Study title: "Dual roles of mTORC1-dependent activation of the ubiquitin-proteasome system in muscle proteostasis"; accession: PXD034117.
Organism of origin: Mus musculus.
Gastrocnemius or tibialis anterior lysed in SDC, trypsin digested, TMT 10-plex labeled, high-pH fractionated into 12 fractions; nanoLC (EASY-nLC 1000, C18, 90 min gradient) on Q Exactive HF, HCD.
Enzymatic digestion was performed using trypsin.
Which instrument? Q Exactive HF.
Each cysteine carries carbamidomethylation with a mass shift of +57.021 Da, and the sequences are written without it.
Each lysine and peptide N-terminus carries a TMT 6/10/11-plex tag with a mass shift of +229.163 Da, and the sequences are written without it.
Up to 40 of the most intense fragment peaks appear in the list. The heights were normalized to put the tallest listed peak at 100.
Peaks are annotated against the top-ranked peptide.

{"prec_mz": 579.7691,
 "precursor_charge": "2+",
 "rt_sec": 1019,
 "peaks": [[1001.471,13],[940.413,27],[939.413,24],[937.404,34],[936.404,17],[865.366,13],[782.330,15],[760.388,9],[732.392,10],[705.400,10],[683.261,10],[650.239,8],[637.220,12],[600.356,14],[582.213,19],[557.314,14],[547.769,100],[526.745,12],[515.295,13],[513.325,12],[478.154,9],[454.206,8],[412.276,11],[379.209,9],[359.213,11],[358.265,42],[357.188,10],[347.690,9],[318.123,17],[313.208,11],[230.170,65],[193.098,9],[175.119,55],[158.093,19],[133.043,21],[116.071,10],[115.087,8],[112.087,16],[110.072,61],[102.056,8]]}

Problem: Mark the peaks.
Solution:
175.12 y1
582.21 y4
683.26 y5
782.33 y6
158.09 y1-NH3
318.12 y2-NH3
478.15 y3-NH3
412.28 b2-CH4SO
513.33 b3-CH4SO
600.36 b4-CH4SO
760.39 b5-CH4SO
547.77 precursor-CH4SO++
112.09 imm(R-NH3)
133.04 imm(C(cam))
230.17 intact tag

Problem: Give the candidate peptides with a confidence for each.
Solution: M(ox)VTSCCR (confident)

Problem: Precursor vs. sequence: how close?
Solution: From the calculated m/z, 579.7670, an error of +3.6 ppm follows.

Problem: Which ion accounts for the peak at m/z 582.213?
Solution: m/z 582.213: y4, the last 4 residues (SCCR), charge 1+.